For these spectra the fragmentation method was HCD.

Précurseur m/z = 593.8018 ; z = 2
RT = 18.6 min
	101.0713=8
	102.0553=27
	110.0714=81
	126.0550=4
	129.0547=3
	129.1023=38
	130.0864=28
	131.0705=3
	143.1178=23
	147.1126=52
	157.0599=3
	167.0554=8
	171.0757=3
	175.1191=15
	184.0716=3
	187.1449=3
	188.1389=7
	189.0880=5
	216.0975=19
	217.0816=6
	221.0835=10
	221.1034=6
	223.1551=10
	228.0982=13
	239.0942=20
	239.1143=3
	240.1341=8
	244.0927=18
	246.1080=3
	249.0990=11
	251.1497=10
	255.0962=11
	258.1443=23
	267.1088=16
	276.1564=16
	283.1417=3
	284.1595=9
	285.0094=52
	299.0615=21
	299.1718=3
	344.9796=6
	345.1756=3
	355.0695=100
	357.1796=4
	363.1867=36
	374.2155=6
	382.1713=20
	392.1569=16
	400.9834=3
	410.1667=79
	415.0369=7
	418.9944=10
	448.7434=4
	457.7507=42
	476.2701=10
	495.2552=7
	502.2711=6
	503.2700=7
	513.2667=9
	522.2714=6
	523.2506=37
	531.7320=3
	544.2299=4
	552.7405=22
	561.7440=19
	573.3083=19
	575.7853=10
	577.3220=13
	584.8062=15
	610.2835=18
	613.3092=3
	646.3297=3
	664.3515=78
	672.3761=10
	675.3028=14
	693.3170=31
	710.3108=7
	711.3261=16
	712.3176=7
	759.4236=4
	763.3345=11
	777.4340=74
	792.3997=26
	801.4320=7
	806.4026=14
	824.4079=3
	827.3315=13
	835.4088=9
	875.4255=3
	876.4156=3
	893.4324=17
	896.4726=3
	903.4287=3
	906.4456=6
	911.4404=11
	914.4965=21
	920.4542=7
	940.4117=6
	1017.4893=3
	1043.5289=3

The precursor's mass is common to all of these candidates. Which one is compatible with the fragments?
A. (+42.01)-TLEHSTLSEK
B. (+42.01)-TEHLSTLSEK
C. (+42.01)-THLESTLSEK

Answer: B
Matching the b and y ions to the spectrum gives 13 for A, 17 for B and 13 for C.

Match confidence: 99%
Annotated peaks: immonium E 102.06, immonium H 110.07, y1-H2O 129.10, y1-NH3 130.09, y1 147.11, ST-H2O internal 171.08, ST internal 189.09, SE internal 217.08, HL-CO internal 223.16, EH-CO internal 239.11, EH-H2O internal 249.10, HL internal 251.15, b2-H2O 255.10, y2-H2O 258.14, EH internal 267.11, y2 276.16, y3-H2O 345.18, y3 363.19, a3 382.17, b3-H2O 392.16, b3 410.17, y8-H2O^2+ 448.74, y8^2+ 457.75, y4 476.27, a4 495.26, y9-H2O^2+ 513.27, y9^2+ 522.27, b4 523.25, y5 577.32, b5 610.28, y6 664.35, b6-H2O 693.32, b6 711.33, y7-H2O 759.42, y7 777.43, b7-H2O 806.40, b7 824.41, b8-H2O 893.43, y8-H2O 896.47, b8 911.44, y8 914.50, y9 1043.53